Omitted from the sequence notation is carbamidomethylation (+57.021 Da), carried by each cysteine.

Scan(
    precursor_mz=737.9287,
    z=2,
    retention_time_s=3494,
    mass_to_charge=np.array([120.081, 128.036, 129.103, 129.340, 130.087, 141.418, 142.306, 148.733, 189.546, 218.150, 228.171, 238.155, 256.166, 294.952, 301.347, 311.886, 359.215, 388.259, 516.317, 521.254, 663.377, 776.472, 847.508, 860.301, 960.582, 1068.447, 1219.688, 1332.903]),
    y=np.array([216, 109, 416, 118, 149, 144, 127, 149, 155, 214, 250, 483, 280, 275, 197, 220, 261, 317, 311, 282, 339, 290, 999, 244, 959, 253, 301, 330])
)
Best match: RVMQLALFQGIAK 0.90
Formula: C67H115N19O16S
Monoisotopic mass: 1473.8490 Da
Intensity explained: 54%
Cleavages seen: 8 of 12
From protein: Peptidylprolyl isomerase domain and WD repeat-containing protein 1 (PPWD1, Q96BP3)
Residues: 399-411
Peak assignments:
120.081	F immonium
129.103	y1-H2O
130.087	y1-NH3
218.150	y2
388.259	y4
516.317	y5
663.377	y6
776.472	y7
847.508	y8
960.582	y9
1219.688	y11

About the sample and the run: Organism of origin: Homo sapiens. How were the ions fragmented? By HCD.